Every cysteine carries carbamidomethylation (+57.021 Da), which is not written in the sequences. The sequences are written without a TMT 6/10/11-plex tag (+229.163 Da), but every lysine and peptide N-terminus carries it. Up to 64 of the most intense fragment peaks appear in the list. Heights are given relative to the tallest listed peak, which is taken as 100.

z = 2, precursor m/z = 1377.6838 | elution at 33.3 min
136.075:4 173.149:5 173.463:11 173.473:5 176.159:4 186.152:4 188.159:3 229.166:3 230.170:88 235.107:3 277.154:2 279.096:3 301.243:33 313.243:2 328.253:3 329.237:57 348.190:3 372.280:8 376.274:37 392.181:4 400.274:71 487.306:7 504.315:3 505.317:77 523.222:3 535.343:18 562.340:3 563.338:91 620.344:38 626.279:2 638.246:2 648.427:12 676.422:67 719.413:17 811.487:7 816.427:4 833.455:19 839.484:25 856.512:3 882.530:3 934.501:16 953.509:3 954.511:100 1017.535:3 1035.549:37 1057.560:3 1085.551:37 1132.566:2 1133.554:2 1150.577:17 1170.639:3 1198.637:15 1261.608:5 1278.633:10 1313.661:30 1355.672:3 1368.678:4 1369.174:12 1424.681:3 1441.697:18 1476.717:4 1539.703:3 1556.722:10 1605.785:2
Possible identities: {"VAYLYDMIDYQDTTNVDEK": "confident"}
Theoretical neutral mass: 2753.3512 Da; Precursor mass error: +0.7 ppm; Explained intensity: 94%; Bonds covered: 18 of 18; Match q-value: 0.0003; From protein: Putative mitochondrial peroxiredoxin prx1 protein (CTHT_0047710, G0SAT5); Residues: 111-129; Precursor neutral mass: 2753.353 Da
Assignments: 954.511 -> b6; 563.338 -> b3; 230.170 -> whole tag; 505.317 -> y2; 400.274 -> b2; 676.422 -> b4; 329.237 -> b1; 620.344 -> y3; 376.274 -> y1; 1035.549 -> y7; 1085.551 -> b7; 301.243 -> a1; 1313.661 -> b9; 839.484 -> b5; 833.455 -> y5; 1441.697 -> y10; 535.343 -> a3; 1150.577 -> y8; 719.413 -> y4; 934.501 -> y6; 1198.637 -> b8; 648.427 -> a4; 1369.174 -> precursor-NH3++; 1278.633 -> y9; 1556.722 -> y11; 372.280 -> a2; 487.306 -> y2-H2O; 811.487 -> a5; 1261.608 -> y9-NH3; 816.427 -> y5-NH3; 1476.717 -> b10; 1368.678 -> precursor-H2O++; 136.075 -> immonium Y; 392.181 -> internal-LYD; 1017.535 -> y7-H2O; 1057.560 -> a7; 348.190 -> internal-AYL; 235.107 -> internal-AY; 1539.703 -> y11-NH3; 523.222 -> internal-LYDM; 1424.681 -> y10-NH3; 1170.639 -> a8; 279.096 -> internal-YD; 1133.554 -> y8-NH3; 1132.566 -> y8-H2O; 277.154 -> internal-YL

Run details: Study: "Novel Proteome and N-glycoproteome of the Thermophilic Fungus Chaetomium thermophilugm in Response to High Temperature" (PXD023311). Sample source (organism): Thermochaetoides thermophila. Sample details: strain: CGMCC 3.17990; material: mycelium; medium: CCM medium; time: 3 days growth; temperature: 30, 50 and 55 °C mixed in one TMT set; fraction: 11. Peptides were produced with trypsin as the protease. Data were collected with HCD fragmentation on Q Exactive Plus.